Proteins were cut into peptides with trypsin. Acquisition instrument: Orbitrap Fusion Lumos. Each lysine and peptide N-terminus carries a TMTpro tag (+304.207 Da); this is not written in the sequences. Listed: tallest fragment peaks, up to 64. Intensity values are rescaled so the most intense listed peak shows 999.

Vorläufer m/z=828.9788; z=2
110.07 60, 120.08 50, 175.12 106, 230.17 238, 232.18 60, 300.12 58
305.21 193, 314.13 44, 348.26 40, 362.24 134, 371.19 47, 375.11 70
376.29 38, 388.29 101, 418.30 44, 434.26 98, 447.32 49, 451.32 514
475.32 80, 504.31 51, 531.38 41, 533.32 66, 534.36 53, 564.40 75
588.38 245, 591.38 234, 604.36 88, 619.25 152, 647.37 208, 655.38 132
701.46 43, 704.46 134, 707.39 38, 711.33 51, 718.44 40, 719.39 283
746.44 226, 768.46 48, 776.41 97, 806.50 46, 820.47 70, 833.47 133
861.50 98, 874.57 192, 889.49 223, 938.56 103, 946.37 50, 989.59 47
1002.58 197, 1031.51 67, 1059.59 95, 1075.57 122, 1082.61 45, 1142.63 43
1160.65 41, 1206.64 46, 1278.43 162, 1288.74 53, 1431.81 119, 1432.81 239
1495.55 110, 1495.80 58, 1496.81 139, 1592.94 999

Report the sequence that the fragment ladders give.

The precursor is at m/z 828.9788, its charge is 2+, and its neutral mass is 1655.943 Da.

y ladder as read from the C-terminus, with water plus a proton (19.018) as the base:
y1 451.32: +432.30 = K(+304.21)
y3 655.38: +204.06 = a gap that may be C + T, or G + M(+15.99) (this step gives no order)
y4 768.46: +113.08 = L/I
y6 938.56: +170.10 = a gap that may be A + V, or G + L/I (this step gives no order)
Whole peptide (MH+) minus the last y ion: 718.39 = an open gap

b ions, from the N-terminus, starting at a proton (1.007):
b1 362.24: +361.23 = G with the terminal +304.21
b2 475.32: +113.08 = L/I
b3 604.36: +129.04 = E
b4 719.39: +115.03 = D
b5 776.41: +57.02 = G
b6 889.49: +113.08 = L/I
b7 1002.58: +113.09 = L/I
b8 1059.59: +57.01 = G
b9 1206.64: +147.05 = M(+15.99)
Spacing between the final b ion and MH+ minus water: 432.30 = K(+304.21)

Assigned peptide GLEDGLLGM(ox)K, theoretical mass 1655.941 Da. Caveat: nothing in these steps tells L from I.

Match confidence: 0.99
Ions assigned: 451.32 -> y1, 719.39 -> b4, 591.38 -> y3-CH4SO, 889.49 -> b6, 1002.58 -> b7, 305.21 -> intact tag, 874.57 -> y6-CH4SO, 362.24 -> b1, 704.46 -> y4-CH4SO, 655.38 -> y3, 938.56 -> y6, 861.50 -> a6, 776.41 -> b5, 1059.59 -> b8, 604.36 -> b3, 475.32 -> b2, 820.47 -> p-NH3 2+, 534.36 -> y2-CH4SO, 447.32 -> a2, 768.46 -> y4, 989.59 -> y7-CH4SO, 1206.64 -> b9, 1142.63 -> b9-CH4SO